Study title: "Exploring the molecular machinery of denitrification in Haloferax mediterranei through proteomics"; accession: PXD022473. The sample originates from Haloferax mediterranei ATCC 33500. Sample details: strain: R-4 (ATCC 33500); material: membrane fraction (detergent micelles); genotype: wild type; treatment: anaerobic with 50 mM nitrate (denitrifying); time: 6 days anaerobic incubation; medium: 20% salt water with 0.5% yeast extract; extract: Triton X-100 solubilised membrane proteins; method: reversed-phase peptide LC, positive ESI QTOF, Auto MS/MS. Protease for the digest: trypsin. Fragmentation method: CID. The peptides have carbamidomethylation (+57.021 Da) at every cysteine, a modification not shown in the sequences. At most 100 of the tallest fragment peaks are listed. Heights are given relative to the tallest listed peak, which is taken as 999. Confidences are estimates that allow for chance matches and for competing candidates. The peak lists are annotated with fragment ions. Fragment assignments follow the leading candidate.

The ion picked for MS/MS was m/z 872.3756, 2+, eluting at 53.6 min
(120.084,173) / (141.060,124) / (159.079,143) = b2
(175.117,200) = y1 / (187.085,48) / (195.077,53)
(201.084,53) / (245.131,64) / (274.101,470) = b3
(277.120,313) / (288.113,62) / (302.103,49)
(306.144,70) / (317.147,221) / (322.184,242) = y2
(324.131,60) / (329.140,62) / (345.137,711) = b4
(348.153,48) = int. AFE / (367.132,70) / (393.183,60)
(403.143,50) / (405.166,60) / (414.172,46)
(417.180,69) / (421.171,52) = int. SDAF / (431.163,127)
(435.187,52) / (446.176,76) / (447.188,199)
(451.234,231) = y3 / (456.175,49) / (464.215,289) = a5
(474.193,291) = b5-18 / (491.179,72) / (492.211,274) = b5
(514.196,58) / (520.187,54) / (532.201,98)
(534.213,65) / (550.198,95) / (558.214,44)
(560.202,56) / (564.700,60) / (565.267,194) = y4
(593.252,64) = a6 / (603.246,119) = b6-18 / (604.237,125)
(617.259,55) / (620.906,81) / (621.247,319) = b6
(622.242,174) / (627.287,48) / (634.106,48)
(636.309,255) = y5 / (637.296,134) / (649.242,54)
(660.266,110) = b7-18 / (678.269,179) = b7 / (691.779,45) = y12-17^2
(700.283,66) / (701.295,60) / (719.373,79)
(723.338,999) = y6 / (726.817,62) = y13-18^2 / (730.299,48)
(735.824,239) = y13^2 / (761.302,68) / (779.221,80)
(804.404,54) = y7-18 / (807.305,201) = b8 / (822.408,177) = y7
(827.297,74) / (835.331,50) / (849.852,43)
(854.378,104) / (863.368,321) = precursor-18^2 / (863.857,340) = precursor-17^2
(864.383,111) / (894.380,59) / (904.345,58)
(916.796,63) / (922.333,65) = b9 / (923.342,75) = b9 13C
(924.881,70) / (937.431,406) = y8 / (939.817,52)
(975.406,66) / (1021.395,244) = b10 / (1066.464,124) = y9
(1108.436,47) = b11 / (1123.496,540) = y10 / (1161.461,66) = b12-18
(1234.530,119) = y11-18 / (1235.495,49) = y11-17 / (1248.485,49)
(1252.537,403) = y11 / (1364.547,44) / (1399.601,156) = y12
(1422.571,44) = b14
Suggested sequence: ASDAFEGEDVSANEFR, 0.99
Modifications: none
Elemental formula: C73H106N20O30
Calculated monoisotopic mass: 1742.7384 Da
Precursor error: -1.0 ppm
Backbone bonds with an ion: 14 of 15
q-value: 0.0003